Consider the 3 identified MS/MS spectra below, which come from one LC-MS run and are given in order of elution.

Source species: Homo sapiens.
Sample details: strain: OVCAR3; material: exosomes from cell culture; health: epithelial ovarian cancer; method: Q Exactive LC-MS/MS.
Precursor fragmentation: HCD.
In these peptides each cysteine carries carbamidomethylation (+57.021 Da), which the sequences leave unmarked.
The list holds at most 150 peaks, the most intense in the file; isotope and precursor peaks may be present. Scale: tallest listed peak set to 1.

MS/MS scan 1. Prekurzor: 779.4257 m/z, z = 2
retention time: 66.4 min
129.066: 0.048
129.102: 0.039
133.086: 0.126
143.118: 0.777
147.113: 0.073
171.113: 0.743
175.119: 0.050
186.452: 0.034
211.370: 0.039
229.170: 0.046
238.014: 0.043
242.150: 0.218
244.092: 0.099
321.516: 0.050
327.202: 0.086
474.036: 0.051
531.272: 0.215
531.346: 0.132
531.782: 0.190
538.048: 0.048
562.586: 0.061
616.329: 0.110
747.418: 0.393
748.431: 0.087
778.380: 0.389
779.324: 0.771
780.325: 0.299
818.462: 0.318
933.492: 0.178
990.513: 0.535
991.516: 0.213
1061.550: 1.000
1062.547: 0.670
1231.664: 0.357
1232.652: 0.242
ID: [+42.0106]-KRAVAGDASESALLK
Reliability: 0.90
Theoretical neutral mass: 1556.8522 Da; Organism: Homo sapiens
Labelled peaks: 147.11 y1, 531.35 y5, 747.42 y7, 818.46 y8, 933.49 y9, 990.51 y10, 1061.55 y11, 531.27 y11++, 1231.66 y13, 616.33 y13++, 171.11 b1, 129.10 y1-H2O, 143.12 a1, 129.07 internal AG, 242.15 internal AVA, 244.09 internal AGD, 991.52 y10 M+1, 1062.55 y11 M+1

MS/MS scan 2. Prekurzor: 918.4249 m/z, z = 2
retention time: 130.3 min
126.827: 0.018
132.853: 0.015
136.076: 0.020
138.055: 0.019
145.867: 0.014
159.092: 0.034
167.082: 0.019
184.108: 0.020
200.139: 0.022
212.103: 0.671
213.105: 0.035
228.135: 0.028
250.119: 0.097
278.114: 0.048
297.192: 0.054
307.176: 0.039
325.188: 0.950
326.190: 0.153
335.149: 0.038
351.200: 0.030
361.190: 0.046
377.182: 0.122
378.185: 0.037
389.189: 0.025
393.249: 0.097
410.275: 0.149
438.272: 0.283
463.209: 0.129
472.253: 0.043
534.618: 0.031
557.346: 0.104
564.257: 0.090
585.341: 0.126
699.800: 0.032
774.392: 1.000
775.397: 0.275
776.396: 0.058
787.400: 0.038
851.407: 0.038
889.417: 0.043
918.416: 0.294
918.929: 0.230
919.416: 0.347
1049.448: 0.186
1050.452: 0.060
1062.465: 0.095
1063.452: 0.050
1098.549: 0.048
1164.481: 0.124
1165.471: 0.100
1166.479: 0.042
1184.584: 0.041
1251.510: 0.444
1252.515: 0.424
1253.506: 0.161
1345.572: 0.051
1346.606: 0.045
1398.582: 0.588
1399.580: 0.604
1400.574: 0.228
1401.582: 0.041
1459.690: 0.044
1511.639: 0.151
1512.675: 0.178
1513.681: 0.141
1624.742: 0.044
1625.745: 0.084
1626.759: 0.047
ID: PNLLFSDCDPLTGACR
Reliability: 0.99
Theoretical neutral mass: 1834.8342 Da; Organism: Homo sapiens
Labelled peaks: 335.15 y2, 463.21 y4, 564.26 y5, 774.39 y7, 889.42 y8, 1049.45 y9, 1164.48 y10, 1251.51 y11, 1398.58 y12, 699.80 y12++, 1624.74 y14, 212.10 b2, 325.19 b3, 438.27 b4, 585.34 b5, 787.40 b7, 1062.47 b9, 307.18 b3-H2O, 184.11 a2, 297.19 a3, 410.28 a4, 557.35 a5, 200.14 internal NL-CO, 228.14 internal NL, 213.11 b2 M+1, 326.19 b3 M+1, 775.40 y7 M+1, 776.40 y7 M+2, 1050.45 y9 M+1, 1252.52 y11 M+1, 1399.58 y12 M+1, 1400.57 y12 M+2, 1401.58 y12 M+3, 1625.75 y14 M+1, 1626.76 y14 M+2

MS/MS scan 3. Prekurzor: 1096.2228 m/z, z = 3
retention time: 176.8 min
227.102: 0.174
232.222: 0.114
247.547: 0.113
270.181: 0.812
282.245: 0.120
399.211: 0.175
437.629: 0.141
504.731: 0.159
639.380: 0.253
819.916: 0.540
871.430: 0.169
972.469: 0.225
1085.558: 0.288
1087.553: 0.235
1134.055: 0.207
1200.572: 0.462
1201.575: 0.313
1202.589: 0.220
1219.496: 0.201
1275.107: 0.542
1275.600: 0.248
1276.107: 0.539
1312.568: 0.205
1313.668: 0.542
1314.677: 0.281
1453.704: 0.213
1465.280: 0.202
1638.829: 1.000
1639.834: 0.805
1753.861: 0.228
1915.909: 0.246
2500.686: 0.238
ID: GLVIQQVFDNGSIYNPEVLDITEETLHSR
Reliability: 0.90
Theoretical neutral mass: 3285.6517 Da; Organism: Homo sapiens
Labelled peaks: 399.21 y3, 871.43 y7, 972.47 y8, 1085.56 y9, 1200.57 y10, 1313.67 y11, 1638.83 y14, 819.92 y14++, 1915.91 y16, 1275.11 y22++, 270.18 b3, 639.38 b6, 227.10 internal PE, 1201.58 y10 M+1, 1275.60 y22++ M+1, 1276.11 y22++ M+2, 1314.68 y11 M+1, 1639.83 y14 M+1